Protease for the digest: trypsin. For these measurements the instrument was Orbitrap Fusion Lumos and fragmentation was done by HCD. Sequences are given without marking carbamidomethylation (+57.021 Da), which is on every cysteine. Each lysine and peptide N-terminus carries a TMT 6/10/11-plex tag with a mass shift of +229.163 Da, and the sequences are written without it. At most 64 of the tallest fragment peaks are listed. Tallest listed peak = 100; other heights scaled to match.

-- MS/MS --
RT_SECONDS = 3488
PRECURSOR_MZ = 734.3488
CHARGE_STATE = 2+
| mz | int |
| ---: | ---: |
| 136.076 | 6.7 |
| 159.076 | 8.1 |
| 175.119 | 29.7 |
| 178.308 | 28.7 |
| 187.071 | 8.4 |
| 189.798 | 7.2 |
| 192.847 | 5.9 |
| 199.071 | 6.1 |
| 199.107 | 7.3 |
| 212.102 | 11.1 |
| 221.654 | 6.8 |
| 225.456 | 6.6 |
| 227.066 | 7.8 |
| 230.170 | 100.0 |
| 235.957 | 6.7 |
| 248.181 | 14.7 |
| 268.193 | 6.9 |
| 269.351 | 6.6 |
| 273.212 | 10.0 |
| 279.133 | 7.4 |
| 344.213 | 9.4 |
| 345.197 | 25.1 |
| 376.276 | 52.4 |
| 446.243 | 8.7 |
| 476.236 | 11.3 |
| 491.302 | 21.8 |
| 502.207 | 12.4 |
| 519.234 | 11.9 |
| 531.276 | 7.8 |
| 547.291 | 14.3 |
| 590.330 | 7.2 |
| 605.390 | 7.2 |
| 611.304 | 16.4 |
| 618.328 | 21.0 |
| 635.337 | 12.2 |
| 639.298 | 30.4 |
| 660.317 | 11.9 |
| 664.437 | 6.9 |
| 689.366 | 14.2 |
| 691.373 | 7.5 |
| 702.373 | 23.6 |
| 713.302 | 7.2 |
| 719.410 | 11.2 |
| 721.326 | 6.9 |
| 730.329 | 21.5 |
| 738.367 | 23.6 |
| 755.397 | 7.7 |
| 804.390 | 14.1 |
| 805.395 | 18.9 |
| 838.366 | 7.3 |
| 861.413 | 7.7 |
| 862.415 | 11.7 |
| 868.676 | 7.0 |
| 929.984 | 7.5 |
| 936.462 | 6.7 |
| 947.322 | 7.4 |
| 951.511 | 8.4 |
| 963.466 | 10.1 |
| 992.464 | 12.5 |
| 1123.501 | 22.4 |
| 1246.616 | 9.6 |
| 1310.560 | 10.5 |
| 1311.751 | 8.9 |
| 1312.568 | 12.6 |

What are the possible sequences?
DMYVPNPSCR [confident, 99%]

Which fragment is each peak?
136.076 is immonium Y; 175.119 is y1; 230.170 is intact tag; 345.197 is b1; 476.236 is b2; 502.207 is y4-NH3; 519.234 is y4; 611.304 is a3; 639.298 is b3; 713.302 is y6-NH3; 730.329 is y6; 738.367 is b4; 992.464 is y8; 1123.501 is y9

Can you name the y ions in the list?
y1, y4, y6, y8 and y9.

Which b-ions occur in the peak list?
b1, b2, b3 and b4.

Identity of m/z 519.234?
Assignment for m/z 519.234: y4, i.e. the last 4 residues (PSCR), charge 1+.

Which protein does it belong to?
E3 ubiquitin-protein ligase HECTD3 (Hectd3, Q3U487), residues 584 to 593.